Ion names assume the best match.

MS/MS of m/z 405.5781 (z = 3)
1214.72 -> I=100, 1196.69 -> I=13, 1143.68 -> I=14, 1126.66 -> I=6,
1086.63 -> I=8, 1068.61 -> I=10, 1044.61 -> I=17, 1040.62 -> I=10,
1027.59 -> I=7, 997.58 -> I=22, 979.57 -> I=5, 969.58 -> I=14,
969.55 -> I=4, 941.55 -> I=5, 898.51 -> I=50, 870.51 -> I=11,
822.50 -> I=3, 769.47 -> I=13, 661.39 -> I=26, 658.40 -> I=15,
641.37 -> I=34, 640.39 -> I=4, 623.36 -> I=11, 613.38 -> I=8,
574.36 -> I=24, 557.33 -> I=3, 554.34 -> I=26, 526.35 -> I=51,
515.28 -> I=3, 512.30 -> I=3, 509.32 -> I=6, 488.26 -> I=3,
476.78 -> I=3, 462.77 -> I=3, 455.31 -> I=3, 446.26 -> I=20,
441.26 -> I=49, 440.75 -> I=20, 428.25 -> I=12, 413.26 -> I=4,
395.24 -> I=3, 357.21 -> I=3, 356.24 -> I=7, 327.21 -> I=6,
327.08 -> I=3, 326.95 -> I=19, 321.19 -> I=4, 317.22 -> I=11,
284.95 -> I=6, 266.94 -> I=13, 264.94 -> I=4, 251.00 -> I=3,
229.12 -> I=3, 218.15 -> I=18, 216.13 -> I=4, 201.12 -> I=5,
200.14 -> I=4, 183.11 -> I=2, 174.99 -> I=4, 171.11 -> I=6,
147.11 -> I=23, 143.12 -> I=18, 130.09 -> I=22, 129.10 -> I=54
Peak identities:
y1-H2O: 129.10
y1-NH3: 130.09
a2: 143.12
y1: 147.11
b2: 171.11
y2-H2O: 200.14
y2-NH3: 201.12
int SK: 216.13
y2: 218.15
int EV: 229.12
y3: 317.22
b6++: 321.19
b3: 327.21
int KEV: 357.21
a4: 413.26
y4-H2O: 428.25
b8-H2O++: 440.75
b4: 441.26
y4: 446.26
a5: 526.35
b5: 554.34
y5-NH3: 557.33
y5: 574.36
a6: 613.38
b6-H2O: 623.36
b6: 641.37
y6: 661.39
b7: 769.47
y8-H2O: 870.51
b8: 898.51
a9: 969.58
b9-H2O: 979.57
b9: 997.58
y9-NH3: 1027.59
a10: 1040.62
y9: 1044.61
b10: 1068.61
y10-NH3: 1126.66
y10: 1143.68
parent: 1214.72
Proposed sequence: AVRNISKEVAK, very strong
Modifications: none | Molecular formula: C52H95N17O16 | Precursor mass error: -1.5 ppm | Explained intensity: 84% | Bonds covered: 10 of 10 | Protein: Mitochondrial inner membrane protease ATP23 homolog (ATP23, Q9Y6H3) | Protein positions: 192-202 | Observed mass: 1213.712 Da

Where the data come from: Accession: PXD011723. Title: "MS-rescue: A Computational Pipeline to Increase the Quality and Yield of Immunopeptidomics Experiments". Material from Homo sapiens was analysed. The sample: strain: Jurkat; material: cells; health: T-cell acute lymphoblastic leukemia; treatment: lysis with sodium deoxycholate; dose: 0.25% (w/v); extract: HLA class I immunoprecipitation (W6/32); fraction: pooled even fractions. Note that the peptides were measured with no protease digestion. Note that the instrument was Orbitrap Fusion Lumos.